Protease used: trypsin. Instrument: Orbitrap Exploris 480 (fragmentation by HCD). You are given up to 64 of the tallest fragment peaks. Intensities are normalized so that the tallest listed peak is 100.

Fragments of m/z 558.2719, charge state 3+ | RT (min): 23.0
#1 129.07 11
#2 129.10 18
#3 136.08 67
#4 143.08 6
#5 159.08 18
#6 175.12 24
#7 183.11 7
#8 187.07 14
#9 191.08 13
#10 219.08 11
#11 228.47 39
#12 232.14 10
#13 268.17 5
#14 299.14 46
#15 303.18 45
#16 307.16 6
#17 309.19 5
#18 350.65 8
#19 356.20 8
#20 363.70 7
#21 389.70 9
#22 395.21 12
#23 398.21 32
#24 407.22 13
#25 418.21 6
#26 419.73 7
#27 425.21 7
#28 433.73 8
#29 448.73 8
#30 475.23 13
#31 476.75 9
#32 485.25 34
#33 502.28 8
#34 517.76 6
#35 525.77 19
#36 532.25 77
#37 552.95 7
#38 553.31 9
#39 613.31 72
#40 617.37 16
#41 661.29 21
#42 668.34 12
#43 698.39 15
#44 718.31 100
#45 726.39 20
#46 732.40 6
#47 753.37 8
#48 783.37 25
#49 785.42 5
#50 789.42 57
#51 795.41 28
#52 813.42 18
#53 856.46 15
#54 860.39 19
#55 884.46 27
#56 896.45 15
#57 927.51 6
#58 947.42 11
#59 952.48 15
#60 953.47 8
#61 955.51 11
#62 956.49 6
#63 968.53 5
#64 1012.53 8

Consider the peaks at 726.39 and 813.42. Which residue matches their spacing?
A residue mass of 87.03, that of serine (S), matches the observed gap of 87.03.

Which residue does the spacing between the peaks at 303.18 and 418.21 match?
A residue mass of 115.03, that of aspartate (D), matches the observed gap of 115.03.

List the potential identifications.
RQAEQLSAAGEGGDAGR [firm]

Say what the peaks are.
129.07 internal-AG, 143.08 internal-AA, 159.08 internal-SA, 175.12 y1, 187.07 internal-GE, 232.14 y2, 303.18 y3, 307.16 b5 2+, 350.65 y8-H2O 2+, 356.20 b3, 363.70 b6 2+, 398.21 b7-H2O 2+, 407.22 b7 2+, 418.21 y4, 433.73 b8-H2O 2+, 475.23 y5, 485.25 b4, 532.25 y6, 613.31 b5, 661.29 y7, 698.39 a6, 718.31 y8, 726.39 b6, 795.41 b7-H2O, 813.42 b7, 856.46 a8, 860.39 y10, 884.46 b8, 947.42 y11, 955.51 b9, 1012.53 b10
Probable co-eluting peptide: M[Oxidation]AIDDKYSR/2 at m/z 557.76, with 219.08 b2, 553.31 y4, 668.34 y5, 783.37 y6, 896.45 y7